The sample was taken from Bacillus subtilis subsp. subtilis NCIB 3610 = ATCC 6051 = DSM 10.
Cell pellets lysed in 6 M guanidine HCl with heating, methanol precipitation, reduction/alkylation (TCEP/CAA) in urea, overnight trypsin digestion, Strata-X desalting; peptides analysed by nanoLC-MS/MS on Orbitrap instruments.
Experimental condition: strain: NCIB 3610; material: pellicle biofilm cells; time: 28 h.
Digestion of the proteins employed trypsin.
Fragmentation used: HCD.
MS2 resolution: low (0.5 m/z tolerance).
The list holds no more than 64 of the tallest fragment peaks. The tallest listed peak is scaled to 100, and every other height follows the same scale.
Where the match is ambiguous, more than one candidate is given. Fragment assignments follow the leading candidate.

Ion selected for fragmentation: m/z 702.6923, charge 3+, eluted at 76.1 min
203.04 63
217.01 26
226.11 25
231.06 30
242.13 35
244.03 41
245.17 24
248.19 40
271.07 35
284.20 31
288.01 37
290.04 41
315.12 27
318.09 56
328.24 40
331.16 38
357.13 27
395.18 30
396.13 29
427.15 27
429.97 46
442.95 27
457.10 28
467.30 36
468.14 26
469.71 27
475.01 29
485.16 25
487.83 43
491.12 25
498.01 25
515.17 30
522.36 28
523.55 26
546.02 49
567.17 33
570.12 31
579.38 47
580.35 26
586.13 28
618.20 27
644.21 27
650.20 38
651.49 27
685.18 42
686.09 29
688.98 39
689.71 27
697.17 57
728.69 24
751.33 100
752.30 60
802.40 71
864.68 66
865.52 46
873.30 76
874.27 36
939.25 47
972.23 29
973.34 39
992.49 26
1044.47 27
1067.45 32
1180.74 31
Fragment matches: [(248.19, "y2 +TK"), (395.18, "y3 +F"), (579.38, "y5 +AI"), (650.20, "y6 +A"), (751.33, "y7 +T"), (864.68, "y8 +I"), (992.49, "y9 +Q"), (318.09, "b2 +WM"), (546.02, "b4 +LD"), (873.30, "b7 +PDD"), (972.23, "b8 +V"), (522.36, "b9^2+ +A"), (728.69, "b13^2+"), (290.04, "a2"), (752.30, "y7 isotope"), (865.52, "y8 isotope"), (874.27, "b7 isotope")]
ID: WMLDPDDVAAQITAAIFTK, 0.99
PTMs: none; Calculated monoisotopic mass: 2105.0503 Da; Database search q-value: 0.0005; From protein: Uncharacterized oxidoreductase YqjQ (yqjQ, P54554); Position in protein: 206-224